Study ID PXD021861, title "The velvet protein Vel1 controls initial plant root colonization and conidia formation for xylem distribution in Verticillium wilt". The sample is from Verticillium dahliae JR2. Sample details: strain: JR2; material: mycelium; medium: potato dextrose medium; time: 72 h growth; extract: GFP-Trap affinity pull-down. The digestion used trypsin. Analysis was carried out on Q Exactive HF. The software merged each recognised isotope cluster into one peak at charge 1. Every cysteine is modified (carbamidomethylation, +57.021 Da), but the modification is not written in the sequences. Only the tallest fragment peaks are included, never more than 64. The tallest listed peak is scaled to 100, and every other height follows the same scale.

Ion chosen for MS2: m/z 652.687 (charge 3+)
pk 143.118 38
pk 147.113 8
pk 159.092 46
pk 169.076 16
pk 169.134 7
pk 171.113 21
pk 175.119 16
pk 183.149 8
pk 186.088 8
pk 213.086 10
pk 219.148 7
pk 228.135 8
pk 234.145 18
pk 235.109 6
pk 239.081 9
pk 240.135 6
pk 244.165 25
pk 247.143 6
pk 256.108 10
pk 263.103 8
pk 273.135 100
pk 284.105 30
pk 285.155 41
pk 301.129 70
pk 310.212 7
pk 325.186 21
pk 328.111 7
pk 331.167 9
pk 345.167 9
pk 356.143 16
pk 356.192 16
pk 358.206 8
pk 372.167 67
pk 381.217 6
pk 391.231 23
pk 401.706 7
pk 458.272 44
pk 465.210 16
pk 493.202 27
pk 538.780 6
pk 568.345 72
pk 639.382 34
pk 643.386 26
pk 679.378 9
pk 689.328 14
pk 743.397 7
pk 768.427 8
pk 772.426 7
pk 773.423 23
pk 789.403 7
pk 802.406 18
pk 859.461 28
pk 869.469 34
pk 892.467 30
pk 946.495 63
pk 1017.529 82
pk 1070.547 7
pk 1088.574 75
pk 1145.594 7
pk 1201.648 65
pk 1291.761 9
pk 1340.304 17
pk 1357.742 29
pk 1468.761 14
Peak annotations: 175.119 (y1), 458.272 (y4), 643.386 (y6), 772.426 (y7), 859.461 (y8), 946.495 (y9), 1017.529 (y10), 1088.574 (y11), 1201.648 (y12), 1357.742 (y14), 679.378 (y14²⁺), 743.397 (y15²⁺), 301.129 (b2), 372.167 (b3), 568.345 (y5-H2O), 1070.547 (y11-H2O), 1468.761 (y15-NH3), 284.105 (b2-NH3), 789.403 (b16-H2O²⁺), 273.135 (a2), 143.118 (int(AV-CO)), 171.113 (int(AV)), 186.088 (int(QG)), 228.135 (int(VQ)), 285.155 (int(VQG)), 356.192 (int(AVQG)), 159.092 (imm. W)
Peptide call: NWAVQGVLAASSEGKPVSR (fairly confident)
Mods: none
Explained intensity: 67%
Bond coverage: 13 of 18
Source protein: Aspartate--tRNA ligase, cytoplasmic (BJF96_g3800, A0A2J8C7E0)
Neutral mass: 1955.039 Da
Stretches of unproven order: N1-W2, G6-V7, G14-K15, P16-S18